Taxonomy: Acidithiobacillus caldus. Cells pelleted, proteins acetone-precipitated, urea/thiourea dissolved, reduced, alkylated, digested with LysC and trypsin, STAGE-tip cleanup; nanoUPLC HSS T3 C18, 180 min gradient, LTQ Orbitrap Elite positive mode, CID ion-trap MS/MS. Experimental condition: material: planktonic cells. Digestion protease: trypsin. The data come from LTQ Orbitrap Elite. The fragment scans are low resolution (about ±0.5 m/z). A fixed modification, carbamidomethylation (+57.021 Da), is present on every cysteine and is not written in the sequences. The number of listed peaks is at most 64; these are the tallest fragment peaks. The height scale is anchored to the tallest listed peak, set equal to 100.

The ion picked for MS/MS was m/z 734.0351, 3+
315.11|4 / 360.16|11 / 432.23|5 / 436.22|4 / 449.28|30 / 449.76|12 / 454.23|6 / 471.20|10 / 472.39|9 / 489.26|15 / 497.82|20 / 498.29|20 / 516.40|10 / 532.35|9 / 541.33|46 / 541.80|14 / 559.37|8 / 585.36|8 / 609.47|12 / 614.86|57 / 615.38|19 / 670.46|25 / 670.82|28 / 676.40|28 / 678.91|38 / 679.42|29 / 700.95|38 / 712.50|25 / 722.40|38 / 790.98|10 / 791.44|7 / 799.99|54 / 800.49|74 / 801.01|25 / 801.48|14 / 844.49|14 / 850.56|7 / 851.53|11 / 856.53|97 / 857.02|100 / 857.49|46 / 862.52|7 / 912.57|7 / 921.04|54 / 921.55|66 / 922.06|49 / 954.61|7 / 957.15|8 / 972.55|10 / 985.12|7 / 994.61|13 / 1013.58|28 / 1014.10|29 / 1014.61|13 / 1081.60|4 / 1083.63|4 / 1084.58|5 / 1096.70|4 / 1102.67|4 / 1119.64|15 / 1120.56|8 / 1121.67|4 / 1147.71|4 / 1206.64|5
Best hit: SSGQELELQFSPHLMPMIR
Chance of being right: 0.99
Formula: C96H154N26O29S2
Theoretical neutral mass: 2199.0816 Da
Precursor mass error: +0.8 ppm
Share of listed intensity explained: 43%
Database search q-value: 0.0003
Organism: Acidithiobacillus caldus
What each peak is:
mz,ion
360.16,b4
449.28,y7++
471.20,b5-H2O
489.26,b5
497.82,y8++
516.40,y4
532.35,y9-H2O++
541.33,y9++
614.86,y10++
676.40,y17+++
678.91,y11++
790.98,y13-H2O++
799.99,y13++
844.49,b8
856.53,y14++
921.04,y15++
957.15,b17++
972.55,b9
985.12,y16++
994.61,y8
1013.58,y17++ or b18++
1081.60,y9
1119.64,b10
1120.56,b10 isotope
1206.64,b11